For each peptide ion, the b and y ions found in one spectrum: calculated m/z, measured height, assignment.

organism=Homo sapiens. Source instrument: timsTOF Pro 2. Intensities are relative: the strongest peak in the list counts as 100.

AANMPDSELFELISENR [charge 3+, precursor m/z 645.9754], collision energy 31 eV
418.204=63% (y3)
505.237=57% (y4)
618.321=100% (y5)
816.319=43% (b8)
860.447=23% (y7)
929.403=34% (b9)
1007.516=28% (y8)

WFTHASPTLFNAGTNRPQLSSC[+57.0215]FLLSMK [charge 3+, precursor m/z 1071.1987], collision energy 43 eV
365.185=65% (y3)
478.269=72% (y4)
572.262=85% (b4)
643.299=6% (b5)
783.910=76% (y13²⁺)
901.442=44% (b16²⁺)
1041.515=50% (b9)
1070.540=70% (b19²⁺)
1072.517=100% (y9)
1086.040=7% (y19²⁺)
1241.633=23% (y22²⁺)

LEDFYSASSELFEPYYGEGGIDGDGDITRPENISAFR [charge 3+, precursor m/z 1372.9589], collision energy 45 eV
358.161=85% (b3)
652.359=100% (y11²⁺)
668.293=60% (b5)
707.383=12% (y6)
755.325=60% (b6)
913.394=27% (b8)
933.479=51% (y8)
966.974=49% (y18²⁺)
995.485=60% (y19²⁺)
1088.517=15% (y21²⁺)
1300.107=85% (y24²⁺)
1364.628=81% (y25²⁺)
1389.621=67% (b12)
1681.776=31% (y31²⁺)

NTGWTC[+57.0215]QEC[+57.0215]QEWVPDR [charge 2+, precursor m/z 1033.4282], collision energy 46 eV
387.199=99% (y3)
459.199=67% (b4)
486.267=70% (y4)
560.246=100% (b5)
672.346=55% (y5)
720.277=38% (b6)
801.389=57% (y6)
848.336=70% (b7)
929.448=42% (y7)
977.378=34% (b8)
1089.478=41% (y8)
1218.521=41% (y9)
1346.579=55% (y10)
1679.658=29% (b13)